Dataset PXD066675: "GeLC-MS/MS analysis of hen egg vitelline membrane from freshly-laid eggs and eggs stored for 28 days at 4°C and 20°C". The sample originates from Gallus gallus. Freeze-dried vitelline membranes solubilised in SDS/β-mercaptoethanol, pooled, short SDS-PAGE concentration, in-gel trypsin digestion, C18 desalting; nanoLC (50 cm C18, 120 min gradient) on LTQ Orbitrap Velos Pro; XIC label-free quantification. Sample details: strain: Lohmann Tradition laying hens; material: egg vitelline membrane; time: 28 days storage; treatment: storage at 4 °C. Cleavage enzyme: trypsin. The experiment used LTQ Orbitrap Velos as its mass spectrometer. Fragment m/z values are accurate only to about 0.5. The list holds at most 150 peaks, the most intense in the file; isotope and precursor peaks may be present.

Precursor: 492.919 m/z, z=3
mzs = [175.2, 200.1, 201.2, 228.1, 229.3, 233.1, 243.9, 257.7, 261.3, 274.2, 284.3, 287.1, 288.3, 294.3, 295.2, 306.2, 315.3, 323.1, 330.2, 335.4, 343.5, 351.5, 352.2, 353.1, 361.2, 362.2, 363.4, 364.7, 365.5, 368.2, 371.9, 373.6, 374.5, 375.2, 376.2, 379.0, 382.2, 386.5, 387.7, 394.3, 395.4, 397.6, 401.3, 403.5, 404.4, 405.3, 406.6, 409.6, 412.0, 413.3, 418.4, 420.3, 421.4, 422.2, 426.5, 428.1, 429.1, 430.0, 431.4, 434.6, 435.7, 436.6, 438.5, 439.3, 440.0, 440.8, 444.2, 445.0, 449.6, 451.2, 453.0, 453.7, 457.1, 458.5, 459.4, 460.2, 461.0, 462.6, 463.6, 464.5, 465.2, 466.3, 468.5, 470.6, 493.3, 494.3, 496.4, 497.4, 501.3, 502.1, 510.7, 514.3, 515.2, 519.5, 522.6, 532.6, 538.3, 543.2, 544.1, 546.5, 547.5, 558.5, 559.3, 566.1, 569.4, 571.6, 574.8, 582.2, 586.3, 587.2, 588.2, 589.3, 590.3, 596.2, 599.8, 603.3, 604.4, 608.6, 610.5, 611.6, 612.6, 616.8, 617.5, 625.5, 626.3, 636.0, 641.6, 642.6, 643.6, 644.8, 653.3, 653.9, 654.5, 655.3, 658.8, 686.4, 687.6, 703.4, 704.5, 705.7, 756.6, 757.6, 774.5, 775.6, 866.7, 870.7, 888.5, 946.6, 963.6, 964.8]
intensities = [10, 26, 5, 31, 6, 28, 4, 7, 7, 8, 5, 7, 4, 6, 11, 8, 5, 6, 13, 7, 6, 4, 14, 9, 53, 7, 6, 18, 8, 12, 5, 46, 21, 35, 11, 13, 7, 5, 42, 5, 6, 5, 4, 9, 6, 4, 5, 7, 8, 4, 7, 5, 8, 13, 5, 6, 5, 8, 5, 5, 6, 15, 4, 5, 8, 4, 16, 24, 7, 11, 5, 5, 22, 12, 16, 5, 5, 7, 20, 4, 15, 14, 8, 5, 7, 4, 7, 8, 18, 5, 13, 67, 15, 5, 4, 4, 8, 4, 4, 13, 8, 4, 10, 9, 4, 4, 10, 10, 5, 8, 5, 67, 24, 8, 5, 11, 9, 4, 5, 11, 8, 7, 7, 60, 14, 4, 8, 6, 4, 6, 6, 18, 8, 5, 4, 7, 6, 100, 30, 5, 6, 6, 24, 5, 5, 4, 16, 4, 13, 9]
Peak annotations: 175.2 [y1], 228.1 [b2], 274.2 [y2], 295.2 [y5^2], 306.2 [b6^2], 315.3 [b3], 352.2 [y6^2], 361.2 [y3], 362.2 [y3 isotope], 368.2 [b4-18], 387.7 [b7^2], 445.0 [b8^2], 501.3 [b9^2], 514.3 [b5], 515.2 [b5 isotope], 546.5 [y9^2], 582.2 [y10^2], 589.3 [y5], 590.3 [y5 isotope], 625.5 [y11^2], 703.4 [y6], 704.5 [y6 isotope], 774.5 [b7], 775.6 [b7 isotope], 888.5 [b8], 963.6 [y8], 964.8 [y8 isotope]
Sequence: (cam)-GLSAQPYNLDSVR 0.55
Precursor neutral mass: 1475.735 Da